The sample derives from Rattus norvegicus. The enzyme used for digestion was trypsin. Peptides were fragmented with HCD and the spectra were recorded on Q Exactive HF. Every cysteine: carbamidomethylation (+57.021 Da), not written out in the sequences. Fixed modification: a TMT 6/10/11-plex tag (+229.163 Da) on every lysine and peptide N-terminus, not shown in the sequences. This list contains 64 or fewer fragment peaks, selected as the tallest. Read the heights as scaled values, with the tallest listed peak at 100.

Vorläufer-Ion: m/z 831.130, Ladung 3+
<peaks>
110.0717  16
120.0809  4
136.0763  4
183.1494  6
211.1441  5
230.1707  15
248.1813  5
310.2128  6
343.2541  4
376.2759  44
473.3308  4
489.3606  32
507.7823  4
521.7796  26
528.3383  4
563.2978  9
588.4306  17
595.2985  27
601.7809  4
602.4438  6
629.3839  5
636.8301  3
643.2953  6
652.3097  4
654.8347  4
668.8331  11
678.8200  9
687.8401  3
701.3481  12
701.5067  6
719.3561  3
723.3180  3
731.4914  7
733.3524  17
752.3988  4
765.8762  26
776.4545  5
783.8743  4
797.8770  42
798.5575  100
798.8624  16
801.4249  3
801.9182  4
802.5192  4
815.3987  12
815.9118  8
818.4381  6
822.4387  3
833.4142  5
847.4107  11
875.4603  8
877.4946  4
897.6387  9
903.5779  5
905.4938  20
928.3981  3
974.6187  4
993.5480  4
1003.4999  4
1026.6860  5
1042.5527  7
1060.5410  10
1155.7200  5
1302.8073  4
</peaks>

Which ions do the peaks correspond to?
y(1) at 376.2759, y(2) at 489.3606, y(3) at 588.4306, y(4) at 701.5067, y(5) at 798.5575, y(6) at 897.6387, y(7) at 1026.6860, y(8) at 1155.7200, b(3) at 528.3383, b(4) at 629.3839, b(5) at 776.4545, b(6) at 905.4938, b(7) at 1042.5527, b(7)(2+) at 521.7796, b(8)(2+) at 595.2985, b(9)(2+) at 668.8331, b(10)(2+) at 733.3524, b(11)(2+) at 797.8770, b(12)(2+) at 847.4107, a(6) at 877.4946, int(PI-CO) at 183.1494, int(PI) at 211.1441, int(VPI) at 310.2128, immonium H at 110.0717, immonium F at 120.0809, tag ion at 230.1707

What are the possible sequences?
ANITFEHM[Oxidation]FEEVPIVIK - 0.99

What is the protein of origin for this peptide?
Eukaryotic translation initiation factor 3 subunit H (Eif3h, Q6P9U8), residues 190 to 206.

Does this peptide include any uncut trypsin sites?
Missed cleavages: none.

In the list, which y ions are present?
y1, y2, y3, y4, y5, y6, y7 and y8.